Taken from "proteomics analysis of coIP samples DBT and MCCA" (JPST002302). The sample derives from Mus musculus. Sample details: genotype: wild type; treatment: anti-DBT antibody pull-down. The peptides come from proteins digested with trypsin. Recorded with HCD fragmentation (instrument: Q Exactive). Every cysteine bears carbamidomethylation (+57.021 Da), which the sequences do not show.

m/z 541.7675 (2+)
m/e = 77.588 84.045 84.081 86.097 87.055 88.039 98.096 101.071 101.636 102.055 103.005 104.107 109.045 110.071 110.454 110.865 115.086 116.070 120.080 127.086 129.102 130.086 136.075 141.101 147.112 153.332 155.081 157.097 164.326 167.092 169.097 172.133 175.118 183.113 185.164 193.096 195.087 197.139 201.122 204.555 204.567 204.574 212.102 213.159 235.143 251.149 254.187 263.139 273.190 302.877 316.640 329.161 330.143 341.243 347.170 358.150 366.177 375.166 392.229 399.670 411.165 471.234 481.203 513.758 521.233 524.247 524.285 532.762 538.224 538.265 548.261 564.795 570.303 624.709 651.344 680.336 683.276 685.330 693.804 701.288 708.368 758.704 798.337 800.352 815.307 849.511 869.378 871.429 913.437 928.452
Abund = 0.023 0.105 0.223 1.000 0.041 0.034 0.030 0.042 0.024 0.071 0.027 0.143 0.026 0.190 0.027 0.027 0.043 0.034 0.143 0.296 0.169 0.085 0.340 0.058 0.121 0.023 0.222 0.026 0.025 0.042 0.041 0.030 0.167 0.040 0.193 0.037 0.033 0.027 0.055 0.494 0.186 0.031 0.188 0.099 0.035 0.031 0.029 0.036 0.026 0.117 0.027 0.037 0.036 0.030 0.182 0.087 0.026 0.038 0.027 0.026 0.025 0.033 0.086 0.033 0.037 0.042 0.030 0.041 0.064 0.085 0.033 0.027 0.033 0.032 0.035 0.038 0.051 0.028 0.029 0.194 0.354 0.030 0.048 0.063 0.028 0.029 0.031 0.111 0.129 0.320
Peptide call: GPGYGIM(diox)SIR, 85%; or none of these, 15%
Monoisotopic mass: 1081.5226 Da
From protein: 2-oxoisovalerate dehydrogenase subunit alpha (Bckdha, Q3U3J1)
Measured neutral mass: 1081.520 Da
Residues the ladder does not order: G1-P2, M7-I9
Marked peaks: 86.097 L/I immonium; 127.086 a2; 136.075 Y immonium; 155.081 b2; 175.118 y1; 212.102 b3; 347.170 a4; 375.166 b4; 521.233 y4-NH3; 532.762 prec-H2O^2+; 538.265 y4; 651.344 y5; 708.368 y6; 871.429 y7; 928.452 y8